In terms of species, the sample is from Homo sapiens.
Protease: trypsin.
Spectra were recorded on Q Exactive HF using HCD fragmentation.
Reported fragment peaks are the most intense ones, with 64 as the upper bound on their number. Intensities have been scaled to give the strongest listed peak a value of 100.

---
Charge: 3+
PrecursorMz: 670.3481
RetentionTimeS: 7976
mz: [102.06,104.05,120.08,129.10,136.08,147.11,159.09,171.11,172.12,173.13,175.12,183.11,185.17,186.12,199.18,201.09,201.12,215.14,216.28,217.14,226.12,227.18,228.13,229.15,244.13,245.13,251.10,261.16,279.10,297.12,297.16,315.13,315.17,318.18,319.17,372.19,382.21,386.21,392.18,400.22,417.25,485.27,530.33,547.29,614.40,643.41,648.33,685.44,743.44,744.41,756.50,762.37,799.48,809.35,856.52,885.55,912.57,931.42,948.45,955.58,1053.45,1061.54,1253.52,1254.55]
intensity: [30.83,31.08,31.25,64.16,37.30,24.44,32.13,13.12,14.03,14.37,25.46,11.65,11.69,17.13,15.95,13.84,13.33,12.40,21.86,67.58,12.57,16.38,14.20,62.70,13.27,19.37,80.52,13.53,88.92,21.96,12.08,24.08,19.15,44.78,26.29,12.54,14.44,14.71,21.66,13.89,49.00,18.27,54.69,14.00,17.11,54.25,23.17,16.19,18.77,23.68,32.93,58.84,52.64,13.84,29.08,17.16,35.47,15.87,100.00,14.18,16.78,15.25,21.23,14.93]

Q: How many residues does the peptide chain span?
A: It contains 18 residues.

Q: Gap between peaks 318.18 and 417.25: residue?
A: The spacing of 99.07 matches valine (V), whose residue mass is 99.07.

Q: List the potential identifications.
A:
1. MIDKYASEDAELLLVGNK	near certain, 99%

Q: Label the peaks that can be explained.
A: 102.06 -> Imm-E | 104.05 -> Imm-M | 129.10 -> y1-H2O | 136.08 -> Imm-Y | 147.11 -> y1 | 217.14 -> a2 | 244.13 -> y2-NH3 | 245.13 -> b2 | 261.16 -> y2 | 318.18 -> y3 | 400.22 -> y4-NH3 | 417.25 -> y4 | 530.33 -> y5 | 643.41 -> y6 | 756.50 -> y7 | 885.55 -> y8 | 1053.45 -> b9
Apparently also in the isolation window: LGGSAVISLEGKPL, charge 2, m/z 670.89; its peaks: 171.11 -> b2 | 228.13 -> b3 | 229.15 -> y2 | 315.17 -> b4 | 386.21 -> b5 | 485.27 -> b6 | 856.52 -> y8 | 955.58 -> y9